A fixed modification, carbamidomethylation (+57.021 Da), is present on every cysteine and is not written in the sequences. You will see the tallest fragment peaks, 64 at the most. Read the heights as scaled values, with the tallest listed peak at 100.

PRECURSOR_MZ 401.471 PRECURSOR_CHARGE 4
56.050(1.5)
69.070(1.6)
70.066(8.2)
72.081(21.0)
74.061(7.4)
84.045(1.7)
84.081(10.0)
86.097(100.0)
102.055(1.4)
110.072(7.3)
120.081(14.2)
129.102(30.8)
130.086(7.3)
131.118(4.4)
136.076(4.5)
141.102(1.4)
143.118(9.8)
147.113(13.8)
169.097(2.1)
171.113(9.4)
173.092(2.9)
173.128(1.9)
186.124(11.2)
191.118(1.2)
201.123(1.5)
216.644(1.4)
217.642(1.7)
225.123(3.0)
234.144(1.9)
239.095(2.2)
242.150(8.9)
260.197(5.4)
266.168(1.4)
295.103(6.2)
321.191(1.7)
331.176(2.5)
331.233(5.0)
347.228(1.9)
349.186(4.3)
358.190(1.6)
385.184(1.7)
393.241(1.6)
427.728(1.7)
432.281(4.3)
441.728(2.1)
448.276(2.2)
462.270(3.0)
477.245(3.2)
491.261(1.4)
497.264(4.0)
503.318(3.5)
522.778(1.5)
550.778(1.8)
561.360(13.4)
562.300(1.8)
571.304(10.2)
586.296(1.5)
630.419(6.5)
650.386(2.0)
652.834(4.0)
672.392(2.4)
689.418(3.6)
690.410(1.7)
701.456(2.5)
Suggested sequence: LGKYPADHAFATALK
Estimated confidence: near certain
Elemental formula: C75H115N19O20
Theoretical neutral mass: 1601.8566 Da
Bonds covered: 12 of 14
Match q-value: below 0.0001
Taxon: Cryptococcus neoformans
What each peak is: 147.113 -> y1 | 74.061 -> y1(2+) | 260.197 -> y2 | 331.233 -> y3 | 432.281 -> y4 | 216.644 -> y4(2+) | 503.318 -> y5 | 650.386 -> y6 | 522.778 -> y10(2+) | 571.304 -> y11(2+) | 652.834 -> y12(2+) | 497.264 -> y14(3+) | 171.113 -> b2 | 462.270 -> b4 | 441.728 -> b8(2+) | 477.245 -> b9(2+) | 550.778 -> b10(2+) | 586.296 -> b11(2+) | 129.102 -> y1-H2O | 130.086 -> y1-NH3 | 562.300 -> y11-H2O(2+) | 141.102 -> b3-H2O(2+) | 143.118 -> a2 | 169.097 -> internal PA | 173.092 -> internal AT | 186.124 -> internal GK | 349.186 -> internal GKY | 70.066 -> imm P | 84.081 -> imm K-NH3 | 86.097 -> imm L/I | 110.072 -> imm H | 120.081 -> imm F | 136.076 -> imm Y

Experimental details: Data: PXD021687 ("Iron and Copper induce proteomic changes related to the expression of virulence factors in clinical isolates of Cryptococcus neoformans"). The biological source of the sample is Cryptococcus neoformans VNI. Conditions of this sample: strain: clinical isolate 2807 (VNI); material: cytoplasmic protein extract of yeast cells; medium: minimal medium. Enzyme: trypsin. MS used: Q Exactive HF.